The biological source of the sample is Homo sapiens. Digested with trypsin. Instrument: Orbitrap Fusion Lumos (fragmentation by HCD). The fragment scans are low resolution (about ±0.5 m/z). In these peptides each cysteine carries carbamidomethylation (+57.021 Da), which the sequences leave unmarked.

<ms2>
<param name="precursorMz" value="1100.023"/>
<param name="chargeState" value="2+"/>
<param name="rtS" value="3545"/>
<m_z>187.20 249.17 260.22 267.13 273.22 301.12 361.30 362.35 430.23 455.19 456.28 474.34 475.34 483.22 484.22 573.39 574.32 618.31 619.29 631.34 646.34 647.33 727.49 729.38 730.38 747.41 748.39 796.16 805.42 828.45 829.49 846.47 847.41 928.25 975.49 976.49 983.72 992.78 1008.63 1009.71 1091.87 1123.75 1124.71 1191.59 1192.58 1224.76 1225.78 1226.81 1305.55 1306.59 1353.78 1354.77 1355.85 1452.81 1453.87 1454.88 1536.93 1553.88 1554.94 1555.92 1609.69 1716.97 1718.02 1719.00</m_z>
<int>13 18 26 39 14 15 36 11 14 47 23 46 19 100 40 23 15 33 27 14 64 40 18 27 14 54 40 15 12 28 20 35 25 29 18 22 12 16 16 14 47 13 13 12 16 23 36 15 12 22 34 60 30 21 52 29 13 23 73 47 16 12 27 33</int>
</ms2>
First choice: TDEHYTVETDNFSSVLTIK 99%
Modifications: none
Molecular formula: C96H147N23O36
Calculated mass: 2198.0379 Da
Backbone bonds with an ion: 12 of 18
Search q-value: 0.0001
Protein: Titin (TTN, Q8WZ42)
Location: 18480-18498
Protein's organism: Homo sapiens
Labelled peaks: {"y(2)": 260.22, "y(3)": 361.30, "y(4)": 474.34, "y(5)": 573.39, "y(9)": 1008.63, "y(10)": 1123.75, "y(11)": 1224.76, "y(12)": 1353.78, "y(13)": 1452.81, "y(14)": 1553.88, "y(15)": 1716.97, "b(4)": 483.22, "b(5)": 646.34, "b(7)": 846.47, "b(8)": 975.49, "b(10)": 1191.59, "b(11)": 1305.55, "y(14)-NH3": 1536.93, "b(6)-H2O": 729.38, "b(7)-H2O": 828.45, "b(14)-NH3": 1609.69, "a(5)": 618.31, "b(6) or y(7)": 747.41, "y(3) M+1": 362.35, "y(4) M+1": 475.34, "b(4) M+1": 484.22, "b(6)-H2O M+1": 730.38}